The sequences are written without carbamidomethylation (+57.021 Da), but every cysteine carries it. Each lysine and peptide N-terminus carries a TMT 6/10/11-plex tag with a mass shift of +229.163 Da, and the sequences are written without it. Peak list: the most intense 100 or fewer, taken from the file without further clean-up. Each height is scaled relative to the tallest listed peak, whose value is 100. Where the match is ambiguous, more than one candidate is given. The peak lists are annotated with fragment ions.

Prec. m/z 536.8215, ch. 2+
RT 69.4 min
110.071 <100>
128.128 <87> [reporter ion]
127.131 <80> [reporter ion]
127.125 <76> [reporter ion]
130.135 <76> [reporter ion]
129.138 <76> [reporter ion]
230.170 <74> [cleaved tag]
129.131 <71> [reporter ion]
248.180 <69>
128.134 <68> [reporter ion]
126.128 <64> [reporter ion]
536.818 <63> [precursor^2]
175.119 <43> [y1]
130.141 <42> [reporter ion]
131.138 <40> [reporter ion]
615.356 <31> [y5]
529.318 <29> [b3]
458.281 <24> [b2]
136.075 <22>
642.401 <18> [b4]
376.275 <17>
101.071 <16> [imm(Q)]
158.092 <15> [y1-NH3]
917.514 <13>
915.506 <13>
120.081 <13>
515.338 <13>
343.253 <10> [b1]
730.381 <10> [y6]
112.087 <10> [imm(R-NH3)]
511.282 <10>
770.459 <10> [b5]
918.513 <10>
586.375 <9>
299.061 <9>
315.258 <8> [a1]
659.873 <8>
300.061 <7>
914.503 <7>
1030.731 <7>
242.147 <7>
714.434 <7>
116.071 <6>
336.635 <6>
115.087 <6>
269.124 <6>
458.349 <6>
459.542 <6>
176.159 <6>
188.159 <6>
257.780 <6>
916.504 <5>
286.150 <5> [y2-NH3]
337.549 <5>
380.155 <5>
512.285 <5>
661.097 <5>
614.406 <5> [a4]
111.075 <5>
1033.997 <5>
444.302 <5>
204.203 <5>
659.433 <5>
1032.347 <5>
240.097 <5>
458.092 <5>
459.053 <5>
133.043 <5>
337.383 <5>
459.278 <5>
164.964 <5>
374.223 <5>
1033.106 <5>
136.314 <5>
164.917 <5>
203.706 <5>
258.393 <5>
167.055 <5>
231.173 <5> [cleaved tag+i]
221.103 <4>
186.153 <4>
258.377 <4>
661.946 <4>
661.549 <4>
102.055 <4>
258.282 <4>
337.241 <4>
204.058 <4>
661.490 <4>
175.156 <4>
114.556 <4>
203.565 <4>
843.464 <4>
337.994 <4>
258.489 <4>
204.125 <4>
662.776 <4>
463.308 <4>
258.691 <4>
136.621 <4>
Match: LDALQQR
Estimated confidence: high
Close rivals: -
PTMs: only the fixed ones; Elemental formula: C43[13C]4H82N13[15N]O14; Mass error: +4.2 ppm; Explained intensity: 64%; Cleavages seen: 6 of 6; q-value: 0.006; Observed mass: 1071.628 Da

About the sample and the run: The sample originates from Mus musculus. Sample details: material: primary lung fibroblasts; tmt channels: control, hypoosmotic, hyperosmotic, low temperature, high temperature (duplicates) mixed in one run. Protein cleavage by trypsin. Precursors were fragmented using HCD; instrument: Q Exactive.